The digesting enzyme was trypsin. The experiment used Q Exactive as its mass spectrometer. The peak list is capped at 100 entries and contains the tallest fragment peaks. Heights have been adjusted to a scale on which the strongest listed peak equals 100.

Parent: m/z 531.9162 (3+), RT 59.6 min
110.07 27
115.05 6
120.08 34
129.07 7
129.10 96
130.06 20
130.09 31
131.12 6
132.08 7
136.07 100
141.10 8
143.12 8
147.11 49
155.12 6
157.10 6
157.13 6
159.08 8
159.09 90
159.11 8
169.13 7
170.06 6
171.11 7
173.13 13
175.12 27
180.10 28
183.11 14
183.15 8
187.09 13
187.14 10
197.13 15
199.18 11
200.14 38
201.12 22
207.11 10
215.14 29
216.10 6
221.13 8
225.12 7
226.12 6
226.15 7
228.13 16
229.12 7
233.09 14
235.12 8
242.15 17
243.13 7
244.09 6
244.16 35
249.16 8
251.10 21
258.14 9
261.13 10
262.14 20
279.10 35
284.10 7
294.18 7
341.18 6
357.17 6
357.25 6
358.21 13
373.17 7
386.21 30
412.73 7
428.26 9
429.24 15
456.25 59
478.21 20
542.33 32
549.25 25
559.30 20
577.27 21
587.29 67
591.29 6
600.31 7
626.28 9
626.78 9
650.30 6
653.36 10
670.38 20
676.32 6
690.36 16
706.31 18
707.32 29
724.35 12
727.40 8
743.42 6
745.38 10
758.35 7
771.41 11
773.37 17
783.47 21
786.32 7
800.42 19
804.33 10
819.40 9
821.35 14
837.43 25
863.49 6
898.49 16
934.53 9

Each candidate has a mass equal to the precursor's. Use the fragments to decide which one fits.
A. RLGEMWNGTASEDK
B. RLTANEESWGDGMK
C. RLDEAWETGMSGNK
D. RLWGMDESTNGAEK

A

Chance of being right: 99%
Matched peaks: y1-H2O = 129.10; y1-NH3 = 130.09; y1 = 147.11; imm. W = 159.09; y3-H2O++ = 187.09; y2 = 262.14; y3-H2O = 373.17; a4 = 428.26; b4 = 456.25; y4 = 478.21; y5 = 549.25; a5 = 559.30; b5 = 587.29; y6 = 650.30; y7 = 707.32; a6 = 745.38; b6 = 773.37; y8-NH3 = 804.33; y8 = 821.35